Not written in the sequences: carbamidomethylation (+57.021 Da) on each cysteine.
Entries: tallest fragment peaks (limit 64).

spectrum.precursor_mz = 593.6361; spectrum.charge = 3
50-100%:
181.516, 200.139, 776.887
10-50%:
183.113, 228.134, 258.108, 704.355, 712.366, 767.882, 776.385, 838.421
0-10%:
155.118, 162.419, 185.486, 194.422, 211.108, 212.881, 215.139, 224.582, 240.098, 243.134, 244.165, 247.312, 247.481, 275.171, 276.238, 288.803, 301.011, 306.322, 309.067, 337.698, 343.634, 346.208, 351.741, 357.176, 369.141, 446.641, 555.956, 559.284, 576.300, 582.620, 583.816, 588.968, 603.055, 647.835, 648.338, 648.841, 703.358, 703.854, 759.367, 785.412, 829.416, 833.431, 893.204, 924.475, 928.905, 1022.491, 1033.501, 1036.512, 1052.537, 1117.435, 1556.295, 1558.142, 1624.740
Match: NLEQEIQGYKTEAQK, high
Molecular formula: C76H123N21O28; Theoretical neutral mass: 1777.8846 Da; Error: +1.0 ppm; Bond coverage: 8 of 14; Source protein: Cilia- and flagella-associated protein 58 central coiled coil domain-containing protein (CHLRE_13g584400v5, A8HUA7); Residues: 419-433; Protein's organism: Chlamydomonas reinhardtii; Precursor neutral mass: 1777.886 Da
Fragment annotation:
200.14  a2
228.13  b2
776.39  y13^2
704.36  y12-17^2 13C2
1052.54  y9
211.11  b2-17
703.85  y12-17^2 13C
648.84  y11^2 13C2
576.30  y5
357.18  b3
703.36  y12-17^2
648.34  y11^2 13C
346.21  y3
924.48  y8
647.84  y11^2
275.17  y2

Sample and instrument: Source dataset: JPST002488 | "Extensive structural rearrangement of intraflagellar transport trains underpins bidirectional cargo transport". Taxon: Chlamydomonas reinhardtii. Sample conditions: strain: CC-4422 (dhc1b-3, mt+); genotype: dhc1b-3 temperature-sensitive dynein-2 heavy chain mutant; material: cilia; treatment: 34 °C for 10 hours, in situ DSSO cross-linking; medium: Tris-acetate-phosphate (TAP); extract: DSSO cross-linked peptides, size exclusion chromatography fraction; fraction: SEC C4. Protein cleavage by trypsin. Instrument for these spectra: Orbitrap Eclipse.